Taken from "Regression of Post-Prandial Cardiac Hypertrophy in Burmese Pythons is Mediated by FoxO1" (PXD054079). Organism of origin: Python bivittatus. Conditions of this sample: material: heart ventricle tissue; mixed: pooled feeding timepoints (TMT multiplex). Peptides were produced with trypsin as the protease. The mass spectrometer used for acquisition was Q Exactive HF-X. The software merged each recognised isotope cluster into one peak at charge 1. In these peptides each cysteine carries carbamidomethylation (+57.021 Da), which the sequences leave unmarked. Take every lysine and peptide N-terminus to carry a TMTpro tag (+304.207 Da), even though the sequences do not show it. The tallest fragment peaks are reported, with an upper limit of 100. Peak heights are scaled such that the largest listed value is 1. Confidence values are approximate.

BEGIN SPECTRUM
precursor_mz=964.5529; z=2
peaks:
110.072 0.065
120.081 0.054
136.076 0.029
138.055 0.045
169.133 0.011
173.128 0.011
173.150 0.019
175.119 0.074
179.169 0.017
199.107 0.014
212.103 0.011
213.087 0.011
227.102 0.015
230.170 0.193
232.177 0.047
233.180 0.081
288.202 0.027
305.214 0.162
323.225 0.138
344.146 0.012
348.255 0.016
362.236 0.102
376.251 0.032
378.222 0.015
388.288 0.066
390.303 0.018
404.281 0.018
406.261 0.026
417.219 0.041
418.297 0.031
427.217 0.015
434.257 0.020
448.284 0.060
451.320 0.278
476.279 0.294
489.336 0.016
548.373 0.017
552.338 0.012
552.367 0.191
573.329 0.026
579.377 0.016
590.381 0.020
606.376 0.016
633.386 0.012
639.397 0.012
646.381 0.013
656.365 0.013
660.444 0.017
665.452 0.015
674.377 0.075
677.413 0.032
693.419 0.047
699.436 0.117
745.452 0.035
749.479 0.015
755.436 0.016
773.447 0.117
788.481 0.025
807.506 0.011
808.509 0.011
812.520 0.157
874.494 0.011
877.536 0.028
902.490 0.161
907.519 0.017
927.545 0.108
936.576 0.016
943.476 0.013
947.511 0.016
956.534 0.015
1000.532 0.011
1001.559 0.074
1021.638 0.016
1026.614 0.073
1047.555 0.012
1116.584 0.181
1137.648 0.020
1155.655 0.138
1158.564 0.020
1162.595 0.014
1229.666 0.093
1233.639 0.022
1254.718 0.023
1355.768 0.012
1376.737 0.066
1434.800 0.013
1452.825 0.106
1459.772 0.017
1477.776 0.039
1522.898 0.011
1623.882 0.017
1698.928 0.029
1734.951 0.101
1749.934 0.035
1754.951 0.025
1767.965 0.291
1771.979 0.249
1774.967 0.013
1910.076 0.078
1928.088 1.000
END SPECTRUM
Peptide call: GNPTVEVDLFTK, secure
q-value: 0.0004 | From protein: phosphopyruvate hydratase (LOC103066218, A0A9F5MZE3) | Position in protein: 47-58 | Residues whose order the peaks leave open: none
Peak annotations:
* 1928.088 = prec
* 476.279 = b2
* 451.320 = y1
* 552.367 = y2
* 1116.584 = b8
* 305.214 = cleaved tag
* 902.490 = b6
* 812.520 = y4
* 1155.655 = y7
* 699.436 = y3
* 773.447 = b5
* 927.545 = y5
* 1452.825 = y10
* 362.236 = b1
* 1229.666 = b9
* 674.377 = b4
* 1001.559 = b7
* 1026.614 = y6
* 1376.737 = b10
* 448.284 = a2
* 120.081 = imm. F
* 1477.776 = b11
* 745.452 = a5
* 573.329 = b3
* 1254.718 = y8
* 1137.648 = y7-H2O
* 1459.772 = b11-H2O
* 755.436 = b5-H2O
* 427.217 = internal PTVE
* 199.107 = internal PT
* 646.381 = a4
* 656.365 = b4-H2O
* 344.146 = internal EVD
* 1355.768 = y9
* 212.103 = internal NP
* 874.494 = a6